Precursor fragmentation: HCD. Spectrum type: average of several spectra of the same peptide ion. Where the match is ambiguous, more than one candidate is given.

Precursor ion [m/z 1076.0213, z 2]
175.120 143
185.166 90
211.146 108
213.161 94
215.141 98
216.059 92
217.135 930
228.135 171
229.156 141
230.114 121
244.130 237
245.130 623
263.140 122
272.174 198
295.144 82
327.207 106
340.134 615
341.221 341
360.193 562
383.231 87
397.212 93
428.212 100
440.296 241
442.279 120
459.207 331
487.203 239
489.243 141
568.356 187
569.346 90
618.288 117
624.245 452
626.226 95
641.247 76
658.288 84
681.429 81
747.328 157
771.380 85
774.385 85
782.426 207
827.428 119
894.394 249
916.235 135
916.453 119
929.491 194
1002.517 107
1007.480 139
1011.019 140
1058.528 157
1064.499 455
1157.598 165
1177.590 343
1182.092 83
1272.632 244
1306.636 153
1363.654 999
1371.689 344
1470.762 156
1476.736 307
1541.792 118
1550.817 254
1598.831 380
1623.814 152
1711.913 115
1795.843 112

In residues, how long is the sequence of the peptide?
Peptide length = 19 residues.

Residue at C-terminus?
R, arginine.

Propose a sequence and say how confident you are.
LNQGDFIGELGLFEEGQER (99%)

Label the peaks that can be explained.
y12+ (1363.65); y9+ (1064.50); y10+ (1177.59); y13+ (1476.74); y7+ (894.39); b2+ (228.14); y6+ (747.33); y11+ (1306.64); y14+ (1623.81); y1+ (175.12); y4+ (489.24); y8+ (1007.48); y5+ (618.29); y16+ (1795.84); b7-NH3+ (771.38); b6-NH3+ (658.29)

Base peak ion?
Peak at m/z 1363.654, assigned y12+: the last 12 residues (GELGLFEEGQER), charge 1+.

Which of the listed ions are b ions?
b2.

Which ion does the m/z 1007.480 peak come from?
Peak at m/z 1007.480, assigned y8+: the last 8 residues (LFEEGQER), charge 1+.

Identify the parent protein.
DNA-binding transcriptional dual regulator CRP (crp, P0ACJ8), residues 65 to 83.